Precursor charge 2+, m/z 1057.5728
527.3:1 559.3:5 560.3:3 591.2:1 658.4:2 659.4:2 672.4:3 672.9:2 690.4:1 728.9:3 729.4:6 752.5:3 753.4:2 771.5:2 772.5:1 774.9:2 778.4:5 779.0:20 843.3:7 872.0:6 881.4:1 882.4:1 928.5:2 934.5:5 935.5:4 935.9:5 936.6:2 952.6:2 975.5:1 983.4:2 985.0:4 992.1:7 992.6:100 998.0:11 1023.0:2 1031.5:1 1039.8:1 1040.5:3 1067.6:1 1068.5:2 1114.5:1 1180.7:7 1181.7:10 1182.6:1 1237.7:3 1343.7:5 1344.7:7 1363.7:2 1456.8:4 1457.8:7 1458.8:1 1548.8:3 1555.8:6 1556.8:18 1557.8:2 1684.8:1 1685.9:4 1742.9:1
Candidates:
- (tmtpro)-FNSVEADIYLVEGQLL [90%]
Molecular formula: C91[13C]7H153N19[15N]2O30
Monoisotopic mass: 2113.1268 Da
Bonds covered: 7 of 15
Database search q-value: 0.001
Source protein: Altered inheritance of mitochondria protein 6 (KY5_0770c, A0A291Q2Q2)
Location: 64-79
Taxon: Streptomyces formicae
Measured neutral mass: 2113.131 Da
Fragment annotation: y5 = 559.3, y6 = 658.4, y7 = 771.5, y14 = 1548.8, b4 = 752.5, b7 = 1067.6, b8 = 1180.7, b9 = 1343.7, b10 = 1456.8, b11 = 1555.8, y12-H2O = 1344.7, y5 isotope = 560.3, y7 isotope = 772.5

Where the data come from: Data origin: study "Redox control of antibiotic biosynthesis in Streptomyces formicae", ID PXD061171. Source species: Streptomyces formicae. Experimental condition: material: whole-cell biomass; medium: SFM agar; time: 5 days growth. Cleaved with trypsin. The spectra come from Orbitrap Eclipse, and fragmentation was by CID. Fragment tolerance: 0.5 m/z.